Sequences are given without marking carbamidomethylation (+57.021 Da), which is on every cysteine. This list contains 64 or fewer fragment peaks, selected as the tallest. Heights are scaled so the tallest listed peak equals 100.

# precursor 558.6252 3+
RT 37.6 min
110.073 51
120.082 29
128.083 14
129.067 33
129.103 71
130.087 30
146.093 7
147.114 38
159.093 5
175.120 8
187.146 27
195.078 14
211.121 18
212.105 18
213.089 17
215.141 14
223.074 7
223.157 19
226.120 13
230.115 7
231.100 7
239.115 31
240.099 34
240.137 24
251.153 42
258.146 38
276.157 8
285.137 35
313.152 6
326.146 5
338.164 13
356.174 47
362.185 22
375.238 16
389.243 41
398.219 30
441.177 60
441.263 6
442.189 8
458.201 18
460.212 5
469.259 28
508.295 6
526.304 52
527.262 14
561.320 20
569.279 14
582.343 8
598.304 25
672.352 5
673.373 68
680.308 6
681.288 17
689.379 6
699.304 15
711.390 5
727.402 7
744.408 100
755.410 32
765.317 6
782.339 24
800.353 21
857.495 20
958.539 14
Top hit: QQSDKETLAFHLEK (99%)
Modified residues: none
Chemical formula: C73H116N20O25
Precursor mass error: +7.0 ppm
Bonds covered: 8 of 13
Source protein: Coiled-coil domain-containing protein 180 (CCDC180, Q9P1Z9)
Protein positions: 574-587
Species: Homo sapiens
Order taken from the database: Q1-E6
Fragment ions:
| m/z | ion |
|---|---|
| 744.408 | y6 |
| 129.103 | y1-H2O |
| 673.373 | y5 |
| 441.177 | b4-H2O |
| 526.304 | y4 |
| 110.073 | Imm-H |
| 356.174 | int(AFH) |
| 251.153 | int(HL) |
| 389.243 | y3 |
| 147.114 | y1 |
| 258.146 | y2-H2O |
| 285.137 | b5-H2O++ |
| 240.099 | b2-NH3 |
| 239.115 | b2-H2O |
| 398.219 | int(FHL) |
| 130.087 | y1-NH3 |
| 120.082 | Imm-F |
| 469.259 | int(LAFH) |
| 187.146 | int(TL-CO) |
| 800.353 | b7-NH3 |
| 857.495 | y7 |
| 223.157 | int(HL-CO) |
| 213.089 | int(ET-H2O) |
| 699.304 | b6-NH3 |
| 958.539 | y8 |
| 527.262 | int(FHLE) |
| 215.141 | int(TL) |
| 276.157 | y2 |
| 231.100 | int(ET) |
| 508.295 | y4-H2O |
| 326.146 | b3-H2O |

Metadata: The analysed material came from Homo sapiens. The peptides come from proteins digested with trypsin. Fragmentation | HCD.